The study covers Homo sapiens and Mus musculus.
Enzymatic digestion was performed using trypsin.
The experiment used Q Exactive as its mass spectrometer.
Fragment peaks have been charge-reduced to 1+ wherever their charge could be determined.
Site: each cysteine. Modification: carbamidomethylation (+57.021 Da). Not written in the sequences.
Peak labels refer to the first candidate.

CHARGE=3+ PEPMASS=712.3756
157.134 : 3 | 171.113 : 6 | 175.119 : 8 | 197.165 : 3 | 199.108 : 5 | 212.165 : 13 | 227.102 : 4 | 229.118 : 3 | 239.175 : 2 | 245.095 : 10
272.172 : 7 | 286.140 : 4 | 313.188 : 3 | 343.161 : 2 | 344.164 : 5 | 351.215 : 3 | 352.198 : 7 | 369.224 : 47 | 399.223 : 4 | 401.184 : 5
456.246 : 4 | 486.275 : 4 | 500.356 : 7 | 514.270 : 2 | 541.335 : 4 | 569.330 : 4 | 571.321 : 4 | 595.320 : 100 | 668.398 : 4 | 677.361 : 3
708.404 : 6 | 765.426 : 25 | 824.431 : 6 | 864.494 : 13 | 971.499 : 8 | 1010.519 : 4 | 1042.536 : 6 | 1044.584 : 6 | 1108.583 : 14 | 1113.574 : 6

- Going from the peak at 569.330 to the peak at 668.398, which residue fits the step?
  Gap 99.068: valine (V), residue mass 99.068.

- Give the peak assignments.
  175.119,y1 +R
272.172,y2 +P
369.224,y3 +P
595.320,y5 +PE
708.404,y6 +I
765.426,y7 +G
864.494,y8 +V
1108.583,y10 +PM[+15.9949]
171.113,b2 +GL
399.223,b4 +LD
456.246,b5 +G
569.330,b6 +L
668.398,b7 +V
351.215,y3-H2O
352.198,y3-NH3
1044.584,y10-CH4SO
1010.519,b11-NH3
541.335,a6
199.108,int(TP)
227.102,int(PE)
229.118,int(LD)
245.095,int(PM[+15.9949])
286.140,int(LDG)
343.161,int(GSTP)
344.164,int(PM[+15.9949]V)
401.184,int(PM[+15.9949]VG)
514.270,int(PM[+15.9949]VGI)

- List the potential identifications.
  1) GLLDGLVNGSTPM[+15.9949]VGIPEPPR	99%

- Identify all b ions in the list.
  b2, b4, b5, b6 and b7.